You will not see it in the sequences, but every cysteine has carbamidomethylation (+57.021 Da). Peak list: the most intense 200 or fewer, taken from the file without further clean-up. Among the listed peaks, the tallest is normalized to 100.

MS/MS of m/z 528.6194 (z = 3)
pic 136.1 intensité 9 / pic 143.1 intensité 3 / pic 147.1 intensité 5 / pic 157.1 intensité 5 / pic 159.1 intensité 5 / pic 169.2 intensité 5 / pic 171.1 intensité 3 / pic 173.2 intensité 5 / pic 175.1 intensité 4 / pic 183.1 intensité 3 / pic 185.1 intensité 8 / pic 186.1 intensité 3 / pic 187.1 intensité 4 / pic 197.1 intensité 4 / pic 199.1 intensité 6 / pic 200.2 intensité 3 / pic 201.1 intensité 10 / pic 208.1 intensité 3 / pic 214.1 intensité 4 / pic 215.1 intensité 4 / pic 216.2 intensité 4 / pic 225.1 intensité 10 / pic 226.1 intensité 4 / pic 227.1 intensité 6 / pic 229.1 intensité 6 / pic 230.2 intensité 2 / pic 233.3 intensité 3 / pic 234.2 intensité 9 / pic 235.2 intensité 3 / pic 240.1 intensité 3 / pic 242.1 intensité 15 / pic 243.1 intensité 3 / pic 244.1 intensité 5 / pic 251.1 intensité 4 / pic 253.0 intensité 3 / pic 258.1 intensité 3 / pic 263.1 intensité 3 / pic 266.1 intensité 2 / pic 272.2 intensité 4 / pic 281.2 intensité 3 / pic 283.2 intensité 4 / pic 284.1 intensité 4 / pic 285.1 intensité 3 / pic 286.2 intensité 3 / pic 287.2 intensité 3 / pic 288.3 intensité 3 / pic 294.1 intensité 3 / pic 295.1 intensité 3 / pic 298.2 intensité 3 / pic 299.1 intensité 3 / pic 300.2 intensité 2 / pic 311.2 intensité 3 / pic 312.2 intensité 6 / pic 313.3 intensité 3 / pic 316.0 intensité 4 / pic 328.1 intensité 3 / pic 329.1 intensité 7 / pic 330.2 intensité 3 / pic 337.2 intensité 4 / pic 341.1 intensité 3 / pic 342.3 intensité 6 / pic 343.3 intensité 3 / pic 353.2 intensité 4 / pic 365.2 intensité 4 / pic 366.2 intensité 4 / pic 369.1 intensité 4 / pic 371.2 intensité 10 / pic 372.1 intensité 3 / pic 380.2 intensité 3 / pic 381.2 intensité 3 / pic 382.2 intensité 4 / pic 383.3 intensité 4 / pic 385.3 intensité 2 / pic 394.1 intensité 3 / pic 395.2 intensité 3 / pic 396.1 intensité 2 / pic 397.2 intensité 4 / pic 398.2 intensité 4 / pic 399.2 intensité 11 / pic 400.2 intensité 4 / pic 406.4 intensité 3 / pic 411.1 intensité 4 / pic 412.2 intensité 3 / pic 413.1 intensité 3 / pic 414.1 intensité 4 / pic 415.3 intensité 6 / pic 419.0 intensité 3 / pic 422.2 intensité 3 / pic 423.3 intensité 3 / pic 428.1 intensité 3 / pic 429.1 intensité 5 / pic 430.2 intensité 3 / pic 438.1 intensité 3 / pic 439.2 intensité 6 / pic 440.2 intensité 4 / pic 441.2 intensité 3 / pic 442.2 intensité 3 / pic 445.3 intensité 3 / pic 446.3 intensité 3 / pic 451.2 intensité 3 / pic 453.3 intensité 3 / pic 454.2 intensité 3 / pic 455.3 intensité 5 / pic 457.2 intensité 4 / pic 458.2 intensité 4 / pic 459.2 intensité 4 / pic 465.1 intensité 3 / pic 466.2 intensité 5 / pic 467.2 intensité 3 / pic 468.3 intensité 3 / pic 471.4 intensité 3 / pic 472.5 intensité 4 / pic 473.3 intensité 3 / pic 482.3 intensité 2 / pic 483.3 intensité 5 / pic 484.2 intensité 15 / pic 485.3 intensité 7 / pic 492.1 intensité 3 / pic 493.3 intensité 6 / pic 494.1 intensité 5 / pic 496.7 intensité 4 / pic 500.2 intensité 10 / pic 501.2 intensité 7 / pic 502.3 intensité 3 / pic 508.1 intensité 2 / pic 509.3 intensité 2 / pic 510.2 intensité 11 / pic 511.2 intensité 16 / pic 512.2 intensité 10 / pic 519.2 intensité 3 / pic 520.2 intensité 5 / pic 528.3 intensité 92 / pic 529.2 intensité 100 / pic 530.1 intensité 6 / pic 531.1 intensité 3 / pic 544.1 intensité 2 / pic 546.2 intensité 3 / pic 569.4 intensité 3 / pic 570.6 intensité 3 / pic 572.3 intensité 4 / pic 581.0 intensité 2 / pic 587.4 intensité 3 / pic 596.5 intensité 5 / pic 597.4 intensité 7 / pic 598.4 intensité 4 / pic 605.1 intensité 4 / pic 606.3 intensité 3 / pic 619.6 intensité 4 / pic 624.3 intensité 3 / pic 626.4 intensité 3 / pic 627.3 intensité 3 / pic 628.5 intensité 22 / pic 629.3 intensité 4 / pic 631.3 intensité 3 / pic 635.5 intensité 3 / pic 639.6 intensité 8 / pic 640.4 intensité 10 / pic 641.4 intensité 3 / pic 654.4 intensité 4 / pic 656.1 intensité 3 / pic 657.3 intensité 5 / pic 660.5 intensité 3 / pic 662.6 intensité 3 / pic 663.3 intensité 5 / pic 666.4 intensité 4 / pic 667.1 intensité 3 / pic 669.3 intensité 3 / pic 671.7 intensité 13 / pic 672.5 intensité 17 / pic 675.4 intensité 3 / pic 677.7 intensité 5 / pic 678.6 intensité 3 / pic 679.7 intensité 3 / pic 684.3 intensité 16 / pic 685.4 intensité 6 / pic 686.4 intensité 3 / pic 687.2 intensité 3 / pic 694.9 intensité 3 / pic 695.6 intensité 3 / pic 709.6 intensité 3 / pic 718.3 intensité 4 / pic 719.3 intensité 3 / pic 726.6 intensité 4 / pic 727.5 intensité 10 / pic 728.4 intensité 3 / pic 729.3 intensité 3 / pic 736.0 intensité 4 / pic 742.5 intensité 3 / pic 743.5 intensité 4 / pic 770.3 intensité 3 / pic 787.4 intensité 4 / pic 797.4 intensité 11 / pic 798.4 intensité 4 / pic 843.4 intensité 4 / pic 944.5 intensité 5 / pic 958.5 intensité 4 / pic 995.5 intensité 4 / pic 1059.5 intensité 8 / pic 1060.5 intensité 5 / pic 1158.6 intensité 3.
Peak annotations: 628.5 (y11^2), 684.3 (y6), 484.2 (y4), 242.1 (b2), 671.7 (y12^2), 399.2 (y7^2), 797.4 (y7), 371.2 (y3), 225.1 (b2-17), 640.4 (b6), 234.2 (y2), 1059.5 (y9), 597.4 (y5), 329.1 (b3), 685.4 (y6 iso1), 944.5 (y8), 147.1 (y1), 1060.5 (y9 iso1), 798.4 (y7 iso1), 214.1 (a2), 736.0 (y13^2), 787.4 (b7), 311.2 (b3-18), 641.4 (b6 iso1), 372.1 (y3 iso1), 1158.6 (y10)
ID: IQSPVDM[Oxidation]LSILHSK
Estimated confidence: very high, 99%
PTMs: oxidation on M7; Calculated mass: 1582.8389 Da; Backbone bonds with an ion: 13 of 13; Observed mass: 1582.836 Da

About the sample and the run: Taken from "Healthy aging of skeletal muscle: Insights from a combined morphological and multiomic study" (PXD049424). Sample source (organism): Homo sapiens. The sample: material: skeletal muscle biopsy; clinical group: healthy (no neuromuscular disorder); extract: whole tissue protein lysate, tryptic digest. Proteins were cut into peptides with trypsin. Precursors were fragmented using HCD; instrument: Orbitrap Fusion Lumos. Expect fragment mass errors of up to 0.5 m/z.